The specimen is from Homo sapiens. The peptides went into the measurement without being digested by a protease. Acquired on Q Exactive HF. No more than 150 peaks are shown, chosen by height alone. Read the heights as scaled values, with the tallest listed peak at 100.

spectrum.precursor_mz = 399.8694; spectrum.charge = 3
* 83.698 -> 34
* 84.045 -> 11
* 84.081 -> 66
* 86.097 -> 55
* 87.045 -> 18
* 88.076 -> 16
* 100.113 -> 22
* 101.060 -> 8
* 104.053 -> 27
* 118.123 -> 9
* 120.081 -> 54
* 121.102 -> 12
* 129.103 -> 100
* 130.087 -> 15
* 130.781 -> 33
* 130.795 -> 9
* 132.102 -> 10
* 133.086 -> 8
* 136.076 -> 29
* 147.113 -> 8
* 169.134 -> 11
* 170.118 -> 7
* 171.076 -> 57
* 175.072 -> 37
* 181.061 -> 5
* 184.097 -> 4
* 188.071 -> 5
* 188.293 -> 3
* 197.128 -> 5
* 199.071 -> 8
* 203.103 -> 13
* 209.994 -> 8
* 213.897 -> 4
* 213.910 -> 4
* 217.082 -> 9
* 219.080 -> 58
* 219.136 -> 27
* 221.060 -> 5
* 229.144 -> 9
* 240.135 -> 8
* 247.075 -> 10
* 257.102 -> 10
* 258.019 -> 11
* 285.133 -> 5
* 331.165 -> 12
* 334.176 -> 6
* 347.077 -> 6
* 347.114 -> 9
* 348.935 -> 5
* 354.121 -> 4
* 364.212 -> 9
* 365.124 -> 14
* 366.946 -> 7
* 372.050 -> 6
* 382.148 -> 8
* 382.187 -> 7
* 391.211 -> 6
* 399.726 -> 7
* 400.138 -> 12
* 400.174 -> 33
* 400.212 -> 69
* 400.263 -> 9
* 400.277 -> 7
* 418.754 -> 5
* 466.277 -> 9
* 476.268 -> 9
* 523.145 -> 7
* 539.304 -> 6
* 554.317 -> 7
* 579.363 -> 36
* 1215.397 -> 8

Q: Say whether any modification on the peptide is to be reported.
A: The answer is no.

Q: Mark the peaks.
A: y1 = 147.113, y3 = 466.277, y4 = 579.363, y6++ = 418.754, y7++ = 476.268, b2 = 247.075, y1-H2O = 129.103, y1-NH3 = 130.087, a2 = 219.080, imm E-H2O = 84.045, imm K-NH3 = 84.081, imm L/I = 86.097, imm M = 104.053, imm Y = 136.076

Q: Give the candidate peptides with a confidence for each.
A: DMDEKIRYK 99%

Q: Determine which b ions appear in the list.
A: b2.

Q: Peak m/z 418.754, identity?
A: At m/z 418.754 the ion is y6++, which denotes the last 6 residues (EKIRYK), charge 2+.

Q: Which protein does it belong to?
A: Serine/threonine-protein phosphatase 6 regulatory subunit 3 (PPP6R3, Q5H9R7), residues 68 to 76.